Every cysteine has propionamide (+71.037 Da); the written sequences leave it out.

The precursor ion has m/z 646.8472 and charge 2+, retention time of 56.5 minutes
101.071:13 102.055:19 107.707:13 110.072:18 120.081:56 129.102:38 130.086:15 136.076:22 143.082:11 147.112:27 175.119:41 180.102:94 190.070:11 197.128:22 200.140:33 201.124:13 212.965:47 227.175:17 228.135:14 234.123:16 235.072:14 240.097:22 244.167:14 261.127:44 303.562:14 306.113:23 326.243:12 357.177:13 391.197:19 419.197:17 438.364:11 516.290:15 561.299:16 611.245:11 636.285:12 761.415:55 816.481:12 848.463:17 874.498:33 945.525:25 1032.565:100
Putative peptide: LM(+15.99)SALLSGLTDR, 99%
PTMs: oxidation on M2
Chemical formula: C54H97N15O19S
Calculated mass: 1291.6806 Da
Precursor mass error: -0.6 ppm
Intensity explained: 36%
From protein: Proteasome adapter and scaffold protein ECM29 (ECPAS, A0A3Q1MHX1)
Position in protein: 1416-1427
Taxon: Bos taurus
Stretches of unproven order: L1-M2, S3-A4, L6-S7, G8-L9, T10-D11
Peak annotations: 1032.565 -> y(10); 761.415 -> y(7); 261.127 -> b(2); 175.119 -> y(1); 874.498 -> y(8); 306.113 -> internal M(+15.99)SA; 197.128 -> b(2)-CH4SO; 391.197 -> y(3); 419.197 -> b(4); 561.299 -> y(5)

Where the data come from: The sample was sourced from Bos taurus. Experimental condition: strain: German Holstein; material: kidney cortex and medulla; medium: total mixed ration, 15% crude protein. The proteins had been digested by trypsin. Run on Q Exactive HF.